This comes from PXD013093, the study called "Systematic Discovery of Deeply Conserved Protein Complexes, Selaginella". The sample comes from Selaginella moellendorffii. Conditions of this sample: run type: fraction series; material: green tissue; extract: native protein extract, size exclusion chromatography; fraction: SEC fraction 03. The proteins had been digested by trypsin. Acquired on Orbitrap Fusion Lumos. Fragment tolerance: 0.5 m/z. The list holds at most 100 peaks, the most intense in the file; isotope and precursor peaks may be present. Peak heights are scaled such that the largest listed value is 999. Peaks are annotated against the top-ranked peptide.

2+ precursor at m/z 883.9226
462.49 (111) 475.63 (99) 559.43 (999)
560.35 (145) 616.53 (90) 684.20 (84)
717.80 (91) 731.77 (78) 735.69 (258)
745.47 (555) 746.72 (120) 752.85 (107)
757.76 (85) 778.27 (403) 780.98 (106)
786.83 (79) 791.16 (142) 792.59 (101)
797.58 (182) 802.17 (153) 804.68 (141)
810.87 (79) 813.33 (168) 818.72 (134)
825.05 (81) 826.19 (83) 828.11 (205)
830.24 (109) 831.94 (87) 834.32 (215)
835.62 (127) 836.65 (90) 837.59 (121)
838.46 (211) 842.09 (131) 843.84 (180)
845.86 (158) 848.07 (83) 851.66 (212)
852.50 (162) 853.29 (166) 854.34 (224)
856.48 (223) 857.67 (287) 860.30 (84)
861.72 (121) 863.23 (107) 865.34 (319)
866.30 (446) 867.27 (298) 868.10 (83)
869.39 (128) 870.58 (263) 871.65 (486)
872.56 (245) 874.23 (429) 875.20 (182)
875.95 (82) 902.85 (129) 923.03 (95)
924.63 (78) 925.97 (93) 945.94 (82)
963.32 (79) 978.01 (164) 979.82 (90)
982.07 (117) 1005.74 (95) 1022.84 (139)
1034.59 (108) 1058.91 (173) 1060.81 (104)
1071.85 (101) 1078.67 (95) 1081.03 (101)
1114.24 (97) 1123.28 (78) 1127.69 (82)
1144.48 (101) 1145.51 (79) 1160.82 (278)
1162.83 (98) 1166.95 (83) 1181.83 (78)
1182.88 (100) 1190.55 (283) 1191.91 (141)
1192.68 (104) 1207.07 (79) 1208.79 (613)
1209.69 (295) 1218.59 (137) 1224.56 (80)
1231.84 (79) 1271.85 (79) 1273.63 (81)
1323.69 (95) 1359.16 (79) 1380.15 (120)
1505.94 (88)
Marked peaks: 462.49 (y4); 559.43 (y5); 745.47 (y6); 1160.82 (y10); 1323.69 (y11); 778.27 (y14 2+); 837.59 (b8); 1208.79 (b11); 1505.94 (b14); 560.35 (y5 isotope); 1209.69 (b11 isotope)
Best match: VISSGYDDNAWPLSSR (99%)
PTMs: none
Calculated mass: 1765.8271 Da
Backbone bonds with an ion: 8 of 15
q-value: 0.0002
Protein: C2 domain-containing protein (SELMODRAFT_27199, D8QST1)
Position in protein: 86-101
Taxon: Selaginella moellendorffii
Order not shown by the fragments: V1-I2, S3-G5, N9-A10, L13-S14, S15-R16